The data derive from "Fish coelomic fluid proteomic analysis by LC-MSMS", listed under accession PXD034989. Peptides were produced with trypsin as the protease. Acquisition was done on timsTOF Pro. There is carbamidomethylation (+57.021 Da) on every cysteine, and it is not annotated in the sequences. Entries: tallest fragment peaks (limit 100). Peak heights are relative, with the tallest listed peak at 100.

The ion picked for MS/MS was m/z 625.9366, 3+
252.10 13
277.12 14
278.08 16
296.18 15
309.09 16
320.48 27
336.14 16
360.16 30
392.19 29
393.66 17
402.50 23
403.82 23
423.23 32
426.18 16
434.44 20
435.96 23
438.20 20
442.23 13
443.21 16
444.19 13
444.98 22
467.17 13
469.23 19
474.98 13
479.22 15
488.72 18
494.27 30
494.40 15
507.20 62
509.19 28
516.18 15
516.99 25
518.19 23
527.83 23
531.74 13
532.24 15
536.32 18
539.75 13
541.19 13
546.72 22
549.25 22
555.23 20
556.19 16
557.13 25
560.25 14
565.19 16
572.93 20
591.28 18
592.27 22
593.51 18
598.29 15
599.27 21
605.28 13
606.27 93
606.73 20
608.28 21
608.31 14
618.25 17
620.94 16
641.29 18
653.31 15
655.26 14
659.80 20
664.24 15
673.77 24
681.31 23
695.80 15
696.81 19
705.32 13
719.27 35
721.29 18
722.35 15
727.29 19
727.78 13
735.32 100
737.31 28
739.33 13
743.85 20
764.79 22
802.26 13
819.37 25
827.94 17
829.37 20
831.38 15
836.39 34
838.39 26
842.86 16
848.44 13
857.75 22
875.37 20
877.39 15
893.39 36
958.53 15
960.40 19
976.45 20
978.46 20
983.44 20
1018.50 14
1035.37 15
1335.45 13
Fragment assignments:
423.23,y3 +FEK
494.27,y4 +A
608.31,y5 +N
722.35,y6 +N
836.39,y7 +N
983.44,y8 +M(ox)
507.20,b4
606.27,b5 +V
735.32,b6 +E
893.39,b8 +TG
727.29,b13^2
591.28,y5-NH3
705.32,y6-NH3
819.37,y7-NH3
976.45,y9-CH4SO
443.21,b4-CH4SO
875.37,b8-H2O
438.20,b8-H2O^2
Likeliest peptide: KM(ox)CAVETGM(ox)NNNAFEK
Certainty: 99%
Modifications: oxidation on M2 and oxidation on M9 | Molecular formula: C75H122N22O28S3 | Precursor error: -4.3 ppm | Explained intensity: 28% | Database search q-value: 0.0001 | Precursor neutral mass: 1874.788 Da